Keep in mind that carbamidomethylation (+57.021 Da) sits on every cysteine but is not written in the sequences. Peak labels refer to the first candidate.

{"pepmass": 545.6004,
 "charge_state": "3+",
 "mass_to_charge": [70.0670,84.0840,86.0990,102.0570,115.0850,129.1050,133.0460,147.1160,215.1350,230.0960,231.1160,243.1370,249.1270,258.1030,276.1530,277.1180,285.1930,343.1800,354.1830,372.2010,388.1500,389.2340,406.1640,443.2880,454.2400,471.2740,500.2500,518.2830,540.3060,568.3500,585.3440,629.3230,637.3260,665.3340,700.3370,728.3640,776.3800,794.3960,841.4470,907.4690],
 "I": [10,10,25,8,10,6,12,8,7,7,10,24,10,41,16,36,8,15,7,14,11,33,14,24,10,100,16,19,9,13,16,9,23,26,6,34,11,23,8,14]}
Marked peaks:
y1+	147.1160
y2+	276.1530
y3+	389.2340
y4+	518.2830
y5+	665.3340
y6+	794.3960
y7+	907.4690
y7++	454.2400
b3+	372.2010
b4+	471.2740
b6+	728.3640
b7+	841.4470
y1-H2O+	129.1050
y6-H2O+	776.3800
b3-H2O+	354.1830
internal-LE-CO	215.1350
internal-LE	243.1370
internal-EF-CO	249.1270
internal-EF	277.1180
internal-GWV	343.1800
internal-EFE-H2O	388.1500
internal-EFE	406.1640
imm. P	70.0670
imm. L/I	86.0990
imm. E	102.0570
imm. C(cam)	133.0460
Peptide call: KGWVPCLEFELEK
Reliability: 99%
Mods: only the fixed ones; Monoisotopic mass: 1633.8174 Da; Intensity explained: 71%; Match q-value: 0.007; Observed mass: 1633.779 Da; Order taken from the database: K1-W3, P5-C6

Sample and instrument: The sample material stems from Canavalia ensiformis. The sample: run type: fraction series; material: leaf; extract: water extract, benzamidine-sepharose affinity eluate (serine protease enriched); fraction: gel band 11. Proteins were proteolysed with trypsin. Instrument | Q-Tof micro.